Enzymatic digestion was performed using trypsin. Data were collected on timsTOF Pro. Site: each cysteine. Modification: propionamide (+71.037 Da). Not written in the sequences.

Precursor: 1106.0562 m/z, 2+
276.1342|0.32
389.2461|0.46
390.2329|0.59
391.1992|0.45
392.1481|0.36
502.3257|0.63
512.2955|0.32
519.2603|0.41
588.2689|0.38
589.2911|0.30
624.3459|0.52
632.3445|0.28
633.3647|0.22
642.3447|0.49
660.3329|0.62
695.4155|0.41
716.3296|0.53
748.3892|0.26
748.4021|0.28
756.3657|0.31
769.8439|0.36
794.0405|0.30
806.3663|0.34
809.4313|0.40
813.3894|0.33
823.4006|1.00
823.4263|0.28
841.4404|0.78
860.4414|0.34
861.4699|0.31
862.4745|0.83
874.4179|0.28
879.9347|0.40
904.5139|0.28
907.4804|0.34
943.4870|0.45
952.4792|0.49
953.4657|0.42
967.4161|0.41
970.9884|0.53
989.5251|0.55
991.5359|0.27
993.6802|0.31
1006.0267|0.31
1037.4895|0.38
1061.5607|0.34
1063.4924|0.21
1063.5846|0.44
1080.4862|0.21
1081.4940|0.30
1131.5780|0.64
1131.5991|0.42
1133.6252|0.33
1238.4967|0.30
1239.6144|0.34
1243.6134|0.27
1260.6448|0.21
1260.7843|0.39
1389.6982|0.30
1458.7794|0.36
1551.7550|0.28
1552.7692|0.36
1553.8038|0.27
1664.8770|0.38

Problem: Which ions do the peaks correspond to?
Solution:
ion	m/z
y3	389.2461
y4	502.3257
y5	633.3647
y6	748.3892
y7	861.4699
y8	989.5251
y10	1131.5991
y11	1260.6448
y13	1551.7550
y14	1664.8770
y17++	1006.0267
b6	660.3329
b7	823.4006
b9	1080.4862
y11-NH3	1243.6134
b7-NH3	806.3663
b9-NH3	1063.4924
y13 isotope	1552.7692

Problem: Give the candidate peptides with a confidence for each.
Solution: AEAFQLYQEAAQLDMLLEK
Estimated confidence: 0.99